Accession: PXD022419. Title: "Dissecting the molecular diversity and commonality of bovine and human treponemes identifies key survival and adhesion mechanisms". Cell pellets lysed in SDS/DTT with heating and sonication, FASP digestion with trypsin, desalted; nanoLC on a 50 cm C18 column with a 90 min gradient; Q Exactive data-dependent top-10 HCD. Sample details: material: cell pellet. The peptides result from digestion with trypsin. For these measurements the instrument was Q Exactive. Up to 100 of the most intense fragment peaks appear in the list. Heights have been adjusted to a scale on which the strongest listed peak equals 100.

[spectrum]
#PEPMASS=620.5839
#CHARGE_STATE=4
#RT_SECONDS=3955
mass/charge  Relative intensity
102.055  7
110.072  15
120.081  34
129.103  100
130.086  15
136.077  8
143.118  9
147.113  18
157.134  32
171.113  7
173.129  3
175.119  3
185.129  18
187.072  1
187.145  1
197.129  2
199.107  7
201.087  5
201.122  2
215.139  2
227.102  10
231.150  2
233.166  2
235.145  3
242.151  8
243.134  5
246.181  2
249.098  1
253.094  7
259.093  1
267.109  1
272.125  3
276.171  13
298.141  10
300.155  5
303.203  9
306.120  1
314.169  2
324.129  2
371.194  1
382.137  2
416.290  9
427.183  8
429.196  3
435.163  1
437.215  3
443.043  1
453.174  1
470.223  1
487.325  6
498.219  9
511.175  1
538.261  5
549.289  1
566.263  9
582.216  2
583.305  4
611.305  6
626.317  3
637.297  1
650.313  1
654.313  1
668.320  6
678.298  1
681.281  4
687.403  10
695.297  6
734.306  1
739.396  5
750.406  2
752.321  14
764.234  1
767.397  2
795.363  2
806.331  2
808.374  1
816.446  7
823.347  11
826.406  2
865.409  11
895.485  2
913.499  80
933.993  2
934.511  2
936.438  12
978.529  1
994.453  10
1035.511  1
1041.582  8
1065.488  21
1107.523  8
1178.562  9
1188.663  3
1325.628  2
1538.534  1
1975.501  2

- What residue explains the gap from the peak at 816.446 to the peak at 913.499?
  A difference of 97.053 is observed; it matches proline (P), residue mass 97.053.

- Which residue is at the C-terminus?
  Lysine, symbol K.

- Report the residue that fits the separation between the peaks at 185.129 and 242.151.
  The step is 57.022; glycine (G) has residue mass 57.021 and matches it.

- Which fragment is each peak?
  102.055  immonium E
110.072  immonium H
120.081  immonium F
129.103  y1-18
130.086  y1-17
143.118  internal-GL-28
147.113  y1
157.134  a2
171.113  internal-GL
185.129  b2
187.072  internal-DA
199.107  internal-PE-28
201.087  internal-EA
215.139  internal-LE-28
227.102  internal-PE
242.151  b3
243.134  internal-LE
246.181  y2
249.098  internal-EH-18
253.094  internal-HD
259.093  internal-EE
267.109  internal-EH
272.125  internal-AEA
276.171  internal-FK
298.141  internal-PEA
300.155  internal-GLE
303.203  y3
314.169  internal-ALE
324.129  internal-HDA
371.194  internal-AGLE
382.137  internal-EHD
416.290  y4
427.183  internal-PEAE
429.196  internal-GLEE
437.215  internal-HDAL
453.174  internal-EHDA
487.325  y5
498.219  internal-PEAEA
511.175  internal-EEHD
611.305  internal-PEAEAL
687.403  y7
816.446  y8
865.409  b8
895.485  y9-18
913.499  y9
933.993  y17(2+)
936.438  b9
1041.582  y10
1178.562  b11
1188.663  y11

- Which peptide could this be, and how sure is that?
  IAGLEEHDALEIFKPEAEALGVK (secure)